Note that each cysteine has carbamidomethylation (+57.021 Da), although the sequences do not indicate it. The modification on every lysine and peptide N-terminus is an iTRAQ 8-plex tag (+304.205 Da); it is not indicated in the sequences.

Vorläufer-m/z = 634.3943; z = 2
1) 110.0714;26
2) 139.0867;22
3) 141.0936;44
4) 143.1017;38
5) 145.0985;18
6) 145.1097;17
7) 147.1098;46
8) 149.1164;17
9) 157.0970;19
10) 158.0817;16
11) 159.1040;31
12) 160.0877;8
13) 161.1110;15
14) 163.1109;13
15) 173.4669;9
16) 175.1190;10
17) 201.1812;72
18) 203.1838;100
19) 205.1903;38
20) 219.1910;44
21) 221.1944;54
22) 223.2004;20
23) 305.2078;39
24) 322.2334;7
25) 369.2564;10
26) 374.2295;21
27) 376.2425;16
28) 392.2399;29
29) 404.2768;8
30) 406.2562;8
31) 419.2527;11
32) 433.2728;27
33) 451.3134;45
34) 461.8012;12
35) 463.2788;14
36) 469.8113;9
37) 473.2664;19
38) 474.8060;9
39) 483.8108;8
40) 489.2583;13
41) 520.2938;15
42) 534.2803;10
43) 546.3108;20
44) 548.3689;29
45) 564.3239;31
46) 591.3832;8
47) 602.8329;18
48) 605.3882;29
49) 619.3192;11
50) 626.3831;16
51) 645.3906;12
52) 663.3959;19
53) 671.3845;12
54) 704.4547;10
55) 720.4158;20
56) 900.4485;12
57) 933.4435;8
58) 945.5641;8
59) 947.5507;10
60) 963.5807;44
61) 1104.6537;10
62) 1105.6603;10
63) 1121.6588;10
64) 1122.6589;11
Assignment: SATVGPK
Reliability: very high
Calculated mass: 1266.7757 Da
Precursor error: -1.3 ppm
Termini: one end was not made by the enzyme
Stretches of unproven order: none
Ion assignments:
- intact tag, 305.2078
- b1+, 392.2399
- y1+, 451.3134
- b2+, 463.2788
- b3-H2O+, 546.3108
- y2+, 548.3689
- b3+, 564.3239
- y3+, 605.3882
- b4-H2O+, 645.3906
- b4+, 663.3959
- y4+, 704.4547
- b5+, 720.4158

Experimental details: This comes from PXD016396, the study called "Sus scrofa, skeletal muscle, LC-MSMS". The sample was sourced from Sus scrofa domesticus. Conditions of this sample: run type: fraction series; strain: Duroc x Landrace x Large White crossbred; material: longissimus dorsi skeletal muscle; multiplexed diets: control (1.31% lysine), lysine deficiency (0.83% lysine), lysine rescue, pooled reference; fraction: 12. The proteins were cleaved with trypsin. Data were collected with HCD fragmentation on Orbitrap Fusion.